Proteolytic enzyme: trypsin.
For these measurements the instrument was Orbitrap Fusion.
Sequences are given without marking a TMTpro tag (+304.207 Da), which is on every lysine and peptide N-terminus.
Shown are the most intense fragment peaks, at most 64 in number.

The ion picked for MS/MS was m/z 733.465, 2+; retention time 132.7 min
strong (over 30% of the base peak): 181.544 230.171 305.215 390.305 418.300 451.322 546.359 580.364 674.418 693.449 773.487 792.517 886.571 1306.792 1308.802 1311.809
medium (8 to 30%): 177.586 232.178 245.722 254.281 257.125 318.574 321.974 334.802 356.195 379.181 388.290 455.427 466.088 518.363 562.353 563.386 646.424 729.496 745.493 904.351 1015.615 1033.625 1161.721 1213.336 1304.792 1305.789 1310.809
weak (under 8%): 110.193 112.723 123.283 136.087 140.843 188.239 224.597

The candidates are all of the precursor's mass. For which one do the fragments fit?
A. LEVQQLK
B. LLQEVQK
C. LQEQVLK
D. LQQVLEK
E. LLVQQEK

LQQVLEK, candidate D. The number of matched b and y ions is 3 for A, 3 for B, 4 for C, 10 for D and 5 for E.

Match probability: 99%
Ion assignments: 418.300: b1, 674.418: b3, 451.322: y1, 546.359: b2, 773.487: b4, 693.449: y3, 305.215: cleaved tag, 580.364: y2, 390.305: a1, 886.571: b5, 792.517: y4, 1015.615: b6, 745.493: a4, 646.424: a3, 257.125: internal QQ, 518.363: a2, 562.353: y2-H2O, 356.195: internal QQV